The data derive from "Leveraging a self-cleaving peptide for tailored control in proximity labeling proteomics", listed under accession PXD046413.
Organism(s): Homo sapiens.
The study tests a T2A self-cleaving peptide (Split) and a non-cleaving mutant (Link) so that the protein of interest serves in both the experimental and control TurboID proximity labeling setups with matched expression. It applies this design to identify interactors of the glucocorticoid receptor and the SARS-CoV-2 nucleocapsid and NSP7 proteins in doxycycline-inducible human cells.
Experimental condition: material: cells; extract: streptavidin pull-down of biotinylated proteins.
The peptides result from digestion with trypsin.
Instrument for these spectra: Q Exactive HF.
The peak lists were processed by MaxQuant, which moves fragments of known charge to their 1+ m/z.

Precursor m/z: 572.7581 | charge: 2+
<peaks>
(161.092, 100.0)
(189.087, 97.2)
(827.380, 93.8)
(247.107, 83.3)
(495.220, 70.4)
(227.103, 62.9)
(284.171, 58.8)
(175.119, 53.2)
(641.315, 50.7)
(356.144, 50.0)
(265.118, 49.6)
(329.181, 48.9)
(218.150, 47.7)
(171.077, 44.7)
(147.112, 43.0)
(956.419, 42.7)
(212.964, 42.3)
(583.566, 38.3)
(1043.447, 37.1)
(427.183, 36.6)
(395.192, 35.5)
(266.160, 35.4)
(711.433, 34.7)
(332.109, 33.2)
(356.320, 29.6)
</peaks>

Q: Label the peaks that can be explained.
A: {"147.112": "y1", "284.171": "y2", "641.315": "y5", "827.380": "y7", "956.419": "y8", "1043.447": "y9", "189.087": "b2", "266.160": "y2-H2O", "171.077": "b2-H2O", "161.092": "a2"}

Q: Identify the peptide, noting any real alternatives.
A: TSEDADELHK
Certainty: 0.99

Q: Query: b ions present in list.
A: b2.